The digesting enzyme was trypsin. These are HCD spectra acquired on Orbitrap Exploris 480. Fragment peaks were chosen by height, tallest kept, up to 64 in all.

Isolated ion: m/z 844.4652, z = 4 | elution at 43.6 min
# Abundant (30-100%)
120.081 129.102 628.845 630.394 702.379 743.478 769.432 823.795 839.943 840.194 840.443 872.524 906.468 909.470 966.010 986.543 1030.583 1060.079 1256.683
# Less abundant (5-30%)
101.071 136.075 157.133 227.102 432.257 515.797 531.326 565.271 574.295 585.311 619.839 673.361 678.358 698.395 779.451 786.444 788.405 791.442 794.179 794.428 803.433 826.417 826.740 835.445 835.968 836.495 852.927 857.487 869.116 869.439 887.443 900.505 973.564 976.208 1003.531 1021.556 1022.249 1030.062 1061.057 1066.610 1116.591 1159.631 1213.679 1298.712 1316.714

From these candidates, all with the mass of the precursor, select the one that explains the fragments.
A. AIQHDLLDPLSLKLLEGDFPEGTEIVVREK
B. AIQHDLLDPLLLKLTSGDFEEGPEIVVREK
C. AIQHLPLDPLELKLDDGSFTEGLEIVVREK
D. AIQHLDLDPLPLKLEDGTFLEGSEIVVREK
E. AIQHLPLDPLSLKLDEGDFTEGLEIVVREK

Answer: A
The counts of b and y ions that match are 30 for A, 13 for B, 7 for C, 14 for D and 7 for E.

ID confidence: 99%
Ion assignments:
y3	432.257
y4	531.326
y5	630.394
y6	743.478
y7	872.524
y8	973.564
y9	1030.583
y9++	515.797
y10	1159.631
y11	1256.683
y11++	628.845
y12++	702.379
y14++	788.405
y15++	852.927
y16++	909.470
y17++	966.010
y18++	1030.062
y22+++	823.795
y27+++	1021.556
b5	565.271
b6	678.358
b7	791.442
b8	906.468
b9	1003.531
b10	1116.591
b12	1316.714
b14++	779.451
b16++	900.505
b18++	986.543
b19++	1060.079
y1-H2O	129.102
y11-H2O++	619.839
b12-H2O	1298.712
a2	157.133
parent-NH3++++	840.194
PE internal	227.102
Imm-Q	101.071
Imm-F	120.081
parent-NH3++++ isotope	840.443